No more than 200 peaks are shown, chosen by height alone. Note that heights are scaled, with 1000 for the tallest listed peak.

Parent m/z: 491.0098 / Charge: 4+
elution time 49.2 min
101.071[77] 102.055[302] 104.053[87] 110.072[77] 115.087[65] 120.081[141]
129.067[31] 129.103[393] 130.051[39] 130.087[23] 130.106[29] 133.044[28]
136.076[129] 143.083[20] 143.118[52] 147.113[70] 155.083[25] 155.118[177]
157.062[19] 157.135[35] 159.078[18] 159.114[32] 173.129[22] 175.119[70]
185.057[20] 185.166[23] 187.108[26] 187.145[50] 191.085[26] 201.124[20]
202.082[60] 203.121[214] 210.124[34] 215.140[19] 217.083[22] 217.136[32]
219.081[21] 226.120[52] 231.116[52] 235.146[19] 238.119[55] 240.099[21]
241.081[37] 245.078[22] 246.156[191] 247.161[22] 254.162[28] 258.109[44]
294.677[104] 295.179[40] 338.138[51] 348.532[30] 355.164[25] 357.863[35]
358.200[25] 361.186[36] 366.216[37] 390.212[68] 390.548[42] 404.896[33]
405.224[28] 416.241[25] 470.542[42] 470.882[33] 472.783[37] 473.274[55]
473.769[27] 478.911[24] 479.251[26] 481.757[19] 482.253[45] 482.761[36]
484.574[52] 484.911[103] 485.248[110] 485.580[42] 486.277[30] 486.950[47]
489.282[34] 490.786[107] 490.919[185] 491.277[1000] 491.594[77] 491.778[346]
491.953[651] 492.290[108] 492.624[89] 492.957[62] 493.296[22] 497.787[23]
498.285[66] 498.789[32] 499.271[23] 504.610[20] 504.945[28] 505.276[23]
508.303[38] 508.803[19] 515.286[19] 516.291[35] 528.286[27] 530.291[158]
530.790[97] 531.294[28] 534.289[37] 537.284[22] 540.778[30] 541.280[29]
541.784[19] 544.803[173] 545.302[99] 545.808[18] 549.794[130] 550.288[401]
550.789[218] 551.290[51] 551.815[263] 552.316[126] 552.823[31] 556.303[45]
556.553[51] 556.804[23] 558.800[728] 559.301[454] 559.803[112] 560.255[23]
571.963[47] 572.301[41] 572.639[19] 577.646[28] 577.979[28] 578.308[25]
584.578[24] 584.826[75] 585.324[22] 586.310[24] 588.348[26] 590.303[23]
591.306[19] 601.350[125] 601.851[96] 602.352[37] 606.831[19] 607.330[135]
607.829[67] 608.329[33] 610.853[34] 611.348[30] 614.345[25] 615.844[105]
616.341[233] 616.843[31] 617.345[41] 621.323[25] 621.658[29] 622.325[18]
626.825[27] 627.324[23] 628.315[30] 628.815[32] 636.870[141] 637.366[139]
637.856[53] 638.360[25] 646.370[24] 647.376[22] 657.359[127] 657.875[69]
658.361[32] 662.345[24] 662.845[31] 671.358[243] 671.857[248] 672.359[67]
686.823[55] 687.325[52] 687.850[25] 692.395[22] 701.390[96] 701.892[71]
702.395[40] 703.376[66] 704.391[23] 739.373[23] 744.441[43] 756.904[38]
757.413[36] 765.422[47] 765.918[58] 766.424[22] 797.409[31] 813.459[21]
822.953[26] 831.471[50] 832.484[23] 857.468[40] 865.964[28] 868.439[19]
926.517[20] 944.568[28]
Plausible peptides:
- VMSNQEAVSAIKDVKDAR, probability 0.99
Chemical formula: C81H141N25O29S; Bond coverage: 16 of 17; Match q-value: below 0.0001; Order not fixed by the main ion series: S3-N4
What each peak is:
101.071,immonium Q
102.055,immonium E
104.053,immonium M
175.119,y1+
203.121,a2+
231.116,b2+
246.156,y2+
247.161,y2+ 13C
294.677,y5++
295.179,y5++ 13C
361.186,y3+
416.241,y7++
472.783,y8++
489.282,y4+
508.303,y9++
508.803,y9++ 13C
534.289,b15+++
551.815,y10++
552.316,y10++ 13C
552.823,y10++ 13C2
560.255,b5+
577.646,y16+++
577.979,y16+++ 13C
578.308,y16+++ 13C2
588.348,y5+
601.350,y11++
601.851,y11++ 13C
602.352,y11++ 13C2
621.323,y17+++
621.658,y17+++ 13C
636.870,y12++
692.395,y13-H2O++
701.390,y13++
701.892,y13++ 13C
702.395,y13++ 13C2
703.376,y6+
756.904,y14-NH3++
765.422,y14++
765.918,y14++ 13C
766.424,y14++ 13C2
813.459,y7-H2O+
831.471,y7+
865.964,y16++
944.568,y8+

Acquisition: Metaproteomic survey of 17 fermented foods, each analysed in triplicate, to measure how much microbial protein contributes to the food proteome. This subset holds three tempeh runs. Experimental condition: material: tempeh; extract: SDS lysate, S-Trap tryptic peptides. Proteins were proteolysed with trypsin. Instrument and fragmentation method: Orbitrap Exploris 480, HCD.